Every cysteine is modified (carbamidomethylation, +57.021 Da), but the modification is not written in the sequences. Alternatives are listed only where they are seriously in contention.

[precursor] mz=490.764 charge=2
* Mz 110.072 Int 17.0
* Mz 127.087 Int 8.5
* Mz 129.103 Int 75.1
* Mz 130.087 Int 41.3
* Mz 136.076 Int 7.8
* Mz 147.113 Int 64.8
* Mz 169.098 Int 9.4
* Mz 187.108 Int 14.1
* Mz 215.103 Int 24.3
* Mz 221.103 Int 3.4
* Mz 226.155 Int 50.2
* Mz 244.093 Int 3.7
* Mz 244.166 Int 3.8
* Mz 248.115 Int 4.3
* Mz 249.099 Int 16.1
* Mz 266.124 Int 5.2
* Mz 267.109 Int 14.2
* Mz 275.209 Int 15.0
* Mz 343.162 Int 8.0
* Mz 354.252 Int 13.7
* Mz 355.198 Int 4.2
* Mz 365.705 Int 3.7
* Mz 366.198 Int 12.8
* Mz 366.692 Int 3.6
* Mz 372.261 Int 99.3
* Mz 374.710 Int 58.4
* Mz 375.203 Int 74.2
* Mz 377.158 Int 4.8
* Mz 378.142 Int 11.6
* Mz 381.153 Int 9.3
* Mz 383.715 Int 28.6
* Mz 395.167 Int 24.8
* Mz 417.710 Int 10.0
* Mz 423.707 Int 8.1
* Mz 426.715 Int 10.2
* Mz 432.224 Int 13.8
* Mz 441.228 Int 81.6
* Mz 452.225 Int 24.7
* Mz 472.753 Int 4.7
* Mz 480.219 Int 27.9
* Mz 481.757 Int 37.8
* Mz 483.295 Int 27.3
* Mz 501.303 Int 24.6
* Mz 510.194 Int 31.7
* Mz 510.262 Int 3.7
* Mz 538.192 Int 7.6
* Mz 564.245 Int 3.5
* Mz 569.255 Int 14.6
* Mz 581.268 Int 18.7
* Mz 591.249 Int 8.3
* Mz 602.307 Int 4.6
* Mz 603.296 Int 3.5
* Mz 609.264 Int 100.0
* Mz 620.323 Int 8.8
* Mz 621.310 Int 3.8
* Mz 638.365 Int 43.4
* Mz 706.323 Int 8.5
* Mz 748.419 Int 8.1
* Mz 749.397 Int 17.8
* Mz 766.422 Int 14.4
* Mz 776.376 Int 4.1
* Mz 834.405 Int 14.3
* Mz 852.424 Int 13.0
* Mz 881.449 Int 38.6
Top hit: VDQHEPKK (near certain, 99%)
Monoisotopic mass: 979.5087 Da
Intensity explained: 88%
Bonds covered: 7 of 7
Protein's organism: Homo sapiens
Order not shown by the fragments: none
Fragment annotation: 609.264 is b5, 372.261 is y3, 441.228 is y7 2+, 129.103 is y1-H2O, 375.203 is y6-NH3 2+, 147.113 is y1, 374.710 is y6-H2O 2+, 226.155 is int(PK), 638.365 is y5, 130.087 is y1-NH3, 881.449 is y7, 481.757 is prec-H2O 2+, 510.194 is int(DQHE), 383.715 is y6 2+, 480.219 is b4, 483.295 is y4-H2O, 395.167 is int(QHE), 452.225 is a4, 501.303 is y4, 215.103 is b2, 581.268 is a5, 749.397 is y6-NH3, 110.072 is imm(H), 249.099 is int(HE-H2O), 275.209 is y2, 766.422 is y6, 834.405 is b7, 267.109 is int(HE), 187.108 is a2, 432.224 is y7-H2O 2+, 354.252 is y3-H2O, 417.710 is b7 2+, 381.153 is int(DQH), 706.323 is b6, 591.249 is b5-H2O, 343.162 is b3, 266.124 is int(QH), 377.158 is int(QHE-H2O), 355.198 is int(EPK), 244.093 is int(DQ)

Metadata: The sample comes from Homo sapiens. The fragmentation method was HCD.